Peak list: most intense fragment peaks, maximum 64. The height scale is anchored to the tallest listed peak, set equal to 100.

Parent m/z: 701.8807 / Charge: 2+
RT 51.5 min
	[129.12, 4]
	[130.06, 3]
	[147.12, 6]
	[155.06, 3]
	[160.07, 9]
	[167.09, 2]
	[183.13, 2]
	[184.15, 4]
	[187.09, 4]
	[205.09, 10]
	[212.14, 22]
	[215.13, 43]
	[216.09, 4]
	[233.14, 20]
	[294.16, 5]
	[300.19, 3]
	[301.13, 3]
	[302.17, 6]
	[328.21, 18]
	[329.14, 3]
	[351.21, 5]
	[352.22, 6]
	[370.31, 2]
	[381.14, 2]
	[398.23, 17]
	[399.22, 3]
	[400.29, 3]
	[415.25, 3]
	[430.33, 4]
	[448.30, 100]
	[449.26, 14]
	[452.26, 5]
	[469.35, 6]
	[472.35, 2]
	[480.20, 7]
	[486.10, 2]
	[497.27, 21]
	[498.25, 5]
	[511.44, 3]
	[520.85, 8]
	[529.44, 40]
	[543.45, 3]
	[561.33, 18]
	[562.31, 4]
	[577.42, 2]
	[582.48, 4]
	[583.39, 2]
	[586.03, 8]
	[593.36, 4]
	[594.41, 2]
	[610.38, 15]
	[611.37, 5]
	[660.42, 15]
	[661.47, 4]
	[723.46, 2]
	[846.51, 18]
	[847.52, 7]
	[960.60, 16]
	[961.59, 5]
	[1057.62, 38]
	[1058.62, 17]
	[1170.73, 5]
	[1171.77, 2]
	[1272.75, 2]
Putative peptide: MTLPNWVIPGFK
Chance of being right: 0.99
PTMs: none
Theoretical neutral mass: 1401.7479 Da
Precursor mass error: -0.7 ppm
Share of listed intensity explained: 68%
Bond coverage: 10 of 11
From protein: Extracellular solute-binding protein family 1 (Ccel_0145, B8I4H9)
Position in protein: 252-263
Measured neutral mass: 1401.747 Da
Peaks accounted for:
	[129.12, 4] y1-H2O
	[130.06, 3] unassigned
	[147.12, 6] y1
	[155.06, 3] unassigned
	[160.07, 9] unassigned
	[167.09, 2] unassigned
	[183.13, 2] unassigned
	[184.15, 4] unassigned
	[187.09, 4] unassigned
	[205.09, 10] a2
	[212.14, 22] unassigned
	[215.13, 43] b2-H2O
	[216.09, 4] unassigned
	[233.14, 20] b2
	[294.16, 5] y2
	[300.19, 3] unassigned
	[301.13, 3] unassigned
	[302.17, 6] unassigned
	[328.21, 18] b3-H2O
	[329.14, 3] unassigned
	[351.21, 5] y3
	[352.22, 6] unassigned
	[370.31, 2] unassigned
	[381.14, 2] unassigned
	[398.23, 17] unassigned
	[399.22, 3] unassigned
	[400.29, 3] unassigned
	[415.25, 3] a4
	[430.33, 4] y4-H2O
	[448.30, 100] y4
	[449.26, 14] y4 isotope
	[452.26, 5] unassigned
	[469.35, 6] unassigned
	[472.35, 2] unassigned
	[480.20, 7] unassigned
	[486.10, 2] unassigned
	[497.27, 21] unassigned
	[498.25, 5] unassigned
	[511.44, 3] unassigned
	[520.85, 8] unassigned
	[529.44, 40] y9++
	[543.45, 3] y5-H2O
	[561.33, 18] y5
	[562.31, 4] y5 isotope
	[577.42, 2] unassigned
	[582.48, 4] unassigned
	[583.39, 2] unassigned
	[586.03, 8] y10++
	[593.36, 4] unassigned
	[594.41, 2] unassigned
	[610.38, 15] unassigned
	[611.37, 5] unassigned
	[660.42, 15] y6
	[661.47, 4] y6 isotope
	[723.46, 2] unassigned
	[846.51, 18] y7
	[847.52, 7] y7 isotope
	[960.60, 16] y8
	[961.59, 5] y8 isotope
	[1057.62, 38] y9
	[1058.62, 17] y9 isotope
	[1170.73, 5] y10
	[1171.77, 2] y10 isotope
	[1272.75, 2] unassigned

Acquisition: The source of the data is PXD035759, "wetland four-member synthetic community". Experimental condition: organism: Ruminiclostridium cellulolyticum + Desulfovibrio vulgaris + Methanospirillum hungatei + Methanosaeta concilii; strain: H10 + Hildenborough + JF-1 + GP6; material: cells (quad-culture cell pellet); medium: modified VM medium with 10 g/L cellulose. The digest was prepared with trypsin. These are HCD spectra acquired on LTQ Orbitrap Elite. Fragment tolerance: 0.5 m/z.